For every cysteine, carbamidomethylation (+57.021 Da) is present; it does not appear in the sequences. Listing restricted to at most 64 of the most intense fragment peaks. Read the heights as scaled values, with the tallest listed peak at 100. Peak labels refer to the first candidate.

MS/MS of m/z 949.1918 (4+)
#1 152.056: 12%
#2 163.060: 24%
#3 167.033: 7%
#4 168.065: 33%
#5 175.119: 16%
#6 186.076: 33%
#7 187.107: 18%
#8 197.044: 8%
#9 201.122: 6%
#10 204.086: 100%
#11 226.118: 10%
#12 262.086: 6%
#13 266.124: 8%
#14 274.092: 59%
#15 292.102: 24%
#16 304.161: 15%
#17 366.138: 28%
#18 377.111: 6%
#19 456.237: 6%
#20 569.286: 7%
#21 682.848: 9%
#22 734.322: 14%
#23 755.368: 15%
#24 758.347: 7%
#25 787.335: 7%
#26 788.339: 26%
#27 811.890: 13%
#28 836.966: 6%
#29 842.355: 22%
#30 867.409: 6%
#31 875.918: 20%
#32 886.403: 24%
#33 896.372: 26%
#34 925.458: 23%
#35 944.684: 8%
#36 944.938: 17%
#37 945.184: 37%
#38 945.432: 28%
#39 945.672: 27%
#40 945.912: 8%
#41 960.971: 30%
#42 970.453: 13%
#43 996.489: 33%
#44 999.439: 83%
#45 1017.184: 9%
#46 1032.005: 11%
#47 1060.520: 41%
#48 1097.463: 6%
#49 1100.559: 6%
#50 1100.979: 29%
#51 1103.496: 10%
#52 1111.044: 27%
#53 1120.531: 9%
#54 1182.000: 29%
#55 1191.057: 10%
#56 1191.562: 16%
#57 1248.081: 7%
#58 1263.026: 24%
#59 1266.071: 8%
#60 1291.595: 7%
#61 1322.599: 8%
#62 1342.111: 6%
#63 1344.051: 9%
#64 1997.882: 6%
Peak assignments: 175.12 -> y1+ +R | 304.16 -> y2+ +E | 755.37 -> y7+ | 456.24 -> y8++ +R | 569.29 -> y10++ +PE | 682.85 -> y12++ +LN | 811.89 -> y14++ +EE | 875.92 -> y15++ +Q | 925.46 -> y16++ +V | 960.97 -> y17++ +A | 996.49 -> y18++ +A | 1032.01 -> y19++ +A | 1060.52 -> y20++ +G | 1111.04 -> y21++ +T | 1191.06 -> y22++ +C | 1248.08 -> y23++ +N | 1291.60 -> y24++ +S | 1342.11 -> y25++ +T | 201.12 -> b2+ +LS | 758.35 -> b6+ | 886.40 -> b7+ +Q | 787.34 -> b13++ | 1120.53 -> y10-NH3+ | 867.41 -> y15-NH3++ | 944.68 -> p-H2O++++ | 944.94 -> p-NH3++++ | 226.12 -> internal PGA | 945.18 -> p-NH3++++ M+1 | 945.43 -> p-NH3++++ M+2 | 1191.56 -> y22++ M+1
Plausible peptides:
1. LSEYQHQPQTSNCTGAAAVQEELNPERPPGAEER	secure
Molecular formula: C157H245N49O59S; Mass error: -0.4 ppm; Bonds covered: 21 of 33; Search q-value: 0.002; Termini: one end was not made by the enzyme; Residues the ladder does not order: L1-S2, E3-H6, P8-Q9, L23-N24, P25-E26, P28-E32

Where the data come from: Proteolysis was carried out with trypsin. Fragmentation used: HCD.